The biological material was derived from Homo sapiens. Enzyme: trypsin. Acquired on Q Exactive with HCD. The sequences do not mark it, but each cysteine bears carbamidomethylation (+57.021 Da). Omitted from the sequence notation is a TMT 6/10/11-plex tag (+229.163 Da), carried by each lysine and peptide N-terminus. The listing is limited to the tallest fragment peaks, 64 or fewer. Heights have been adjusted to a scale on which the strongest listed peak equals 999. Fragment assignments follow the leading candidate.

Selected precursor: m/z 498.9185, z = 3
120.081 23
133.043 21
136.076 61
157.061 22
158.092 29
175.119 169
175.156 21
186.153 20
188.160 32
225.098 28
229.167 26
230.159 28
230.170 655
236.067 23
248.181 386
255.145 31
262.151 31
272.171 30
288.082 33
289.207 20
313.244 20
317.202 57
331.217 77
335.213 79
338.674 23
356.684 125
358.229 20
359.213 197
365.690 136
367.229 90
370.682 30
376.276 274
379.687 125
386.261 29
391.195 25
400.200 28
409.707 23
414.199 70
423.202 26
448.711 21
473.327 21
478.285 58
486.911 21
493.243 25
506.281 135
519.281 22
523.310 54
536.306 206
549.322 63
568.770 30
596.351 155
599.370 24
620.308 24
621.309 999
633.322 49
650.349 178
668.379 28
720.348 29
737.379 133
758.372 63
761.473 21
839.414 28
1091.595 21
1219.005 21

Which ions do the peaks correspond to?
y(1): 376.276
y(2): 536.306
y(3): 650.349
y(4): 737.379
y(7)^2+: 568.770
b(1): 359.213
b(2): 506.281
b(3): 621.309
b(4): 758.372
b(4)^2+: 379.687
b(5)^2+: 423.202
y(2)-NH3: 519.281
y(3)-NH3: 633.322
y(4)-NH3: 720.348
b(4)-H2O^2+: 370.682
b(5)-H2O^2+: 414.199
a(1): 331.217
a(2): 478.285
p-NH3^3+: 493.243
internal-HS: 225.098
F immonium: 120.081
C(cam) immonium: 133.043
intact tag: 230.170

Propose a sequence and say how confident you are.
1. EFDHSNCK [0.99]